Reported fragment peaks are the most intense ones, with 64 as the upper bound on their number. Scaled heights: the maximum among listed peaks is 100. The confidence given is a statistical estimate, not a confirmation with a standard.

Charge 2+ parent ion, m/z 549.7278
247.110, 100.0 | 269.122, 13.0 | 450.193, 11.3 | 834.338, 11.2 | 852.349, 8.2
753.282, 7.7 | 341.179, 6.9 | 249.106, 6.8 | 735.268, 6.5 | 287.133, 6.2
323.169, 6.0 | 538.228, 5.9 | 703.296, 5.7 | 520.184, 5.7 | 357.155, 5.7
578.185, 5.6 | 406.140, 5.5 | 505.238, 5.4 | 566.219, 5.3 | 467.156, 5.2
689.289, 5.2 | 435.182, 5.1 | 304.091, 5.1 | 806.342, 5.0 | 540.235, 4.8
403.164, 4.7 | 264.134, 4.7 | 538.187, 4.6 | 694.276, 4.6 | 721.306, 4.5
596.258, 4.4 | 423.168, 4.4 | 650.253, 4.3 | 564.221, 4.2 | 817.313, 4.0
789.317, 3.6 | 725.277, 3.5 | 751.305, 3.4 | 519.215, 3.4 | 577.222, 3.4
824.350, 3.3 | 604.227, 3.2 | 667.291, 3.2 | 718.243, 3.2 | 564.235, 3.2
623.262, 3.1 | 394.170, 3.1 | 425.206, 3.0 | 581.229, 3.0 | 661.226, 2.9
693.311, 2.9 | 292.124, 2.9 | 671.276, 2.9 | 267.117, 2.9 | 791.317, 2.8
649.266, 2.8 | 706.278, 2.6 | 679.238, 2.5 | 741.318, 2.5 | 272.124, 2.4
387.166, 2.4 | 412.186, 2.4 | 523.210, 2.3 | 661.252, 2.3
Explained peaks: 247.110: y2, 264.134: internal QY-CO, 269.122: b3-H2O, 272.124: internal DGV, 287.133: b3, 292.124: internal QY, 403.164: internal MDGV, 423.168: internal QYM, 450.193: b4, 467.156: internal YMDG, 581.229: b5, 649.266: y6, 679.238: b6-NH3, 735.268: b7-H2O, 753.282: b7, 824.350: a8, 834.338: b8-H2O, 852.349: b8
Peptide matches:
#1 GTQYMDGVPM (98%)
Molecular formula: C46H71N11O16S2 | Theoretical neutral mass: 1097.4522 Da | Mass error: -10.1 ppm | Matched intensity: 51% | Backbone bonds with an ion: 5 of 9 | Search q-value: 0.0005 | Precursor neutral mass: 1097.441 Da | Order not fixed by the main ion series: G1-Q3, D6-G7, P9-M10

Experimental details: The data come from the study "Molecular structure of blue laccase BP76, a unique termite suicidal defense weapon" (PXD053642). The sample was sourced from Neocapritermes taracua. The sample: material: purified blue laccase BP76 protein; extract: LysC and trypsin digest. The peptides come from proteins digested with trypsin. Data acquired on timsTOF SCP.